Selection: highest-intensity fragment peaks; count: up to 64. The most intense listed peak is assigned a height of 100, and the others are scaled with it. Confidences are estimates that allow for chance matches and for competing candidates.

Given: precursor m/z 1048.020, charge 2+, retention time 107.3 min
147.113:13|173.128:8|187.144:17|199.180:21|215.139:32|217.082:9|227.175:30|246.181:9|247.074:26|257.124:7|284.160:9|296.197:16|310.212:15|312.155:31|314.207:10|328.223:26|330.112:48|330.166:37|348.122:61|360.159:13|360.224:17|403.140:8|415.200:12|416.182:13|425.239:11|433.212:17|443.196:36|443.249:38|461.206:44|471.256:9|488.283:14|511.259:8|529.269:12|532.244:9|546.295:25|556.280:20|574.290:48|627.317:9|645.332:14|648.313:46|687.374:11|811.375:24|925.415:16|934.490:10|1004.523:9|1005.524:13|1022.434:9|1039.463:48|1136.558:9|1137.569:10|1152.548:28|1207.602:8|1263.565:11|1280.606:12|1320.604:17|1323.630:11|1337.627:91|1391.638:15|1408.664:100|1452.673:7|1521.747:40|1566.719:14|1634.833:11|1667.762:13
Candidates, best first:
* MDTLLIAGQINNYC(cam)QNVK	99%
Modified residues: carbamidomethylation on C14
Molecular formula: C89H147N25O29S2
Theoretical neutral mass: 2094.0238 Da
Matched intensity: 81%
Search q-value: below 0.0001
Precursor neutral mass: 2094.025 Da
Fragment annotation: y1 147.113; y2 246.181; y3 360.224; y4 488.283; y5 648.313; y6 811.375; y7 925.415; y8 1039.463; y9 1152.548; y10 1280.606; y11 1337.627; y12 1408.664; y13 1521.747; y14 1634.833; b2 247.074; b3 348.122; b4 461.206; b5 574.290; b6 687.374; y4-NH3 471.256; y8-NH3 1022.434; y11-NH3 1320.604; y12-NH3 1391.638; b3-H2O 330.112; b4-H2O 443.196; b5-H2O 556.280; a4 433.212; a5 546.295; int. TL-CO 187.144; int. LL-CO 199.180; int. TL 215.139; int. DT 217.082; int. LL 227.175; int. AGQ 257.124; int. TLL-H2O 310.212; int. DTL-H2O 312.155; int. TLL 328.223; int. DTL 330.166; int. C(cam)QN 403.140; int. DTLL 443.249

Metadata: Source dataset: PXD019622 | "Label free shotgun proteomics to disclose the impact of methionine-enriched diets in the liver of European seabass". The sample is from Dicentrarchus labrax. Experimental condition: material: liver; time: 85 days of feeding. Enzyme used for proteolysis: trypsin. The peptides were measured on Q Exactive.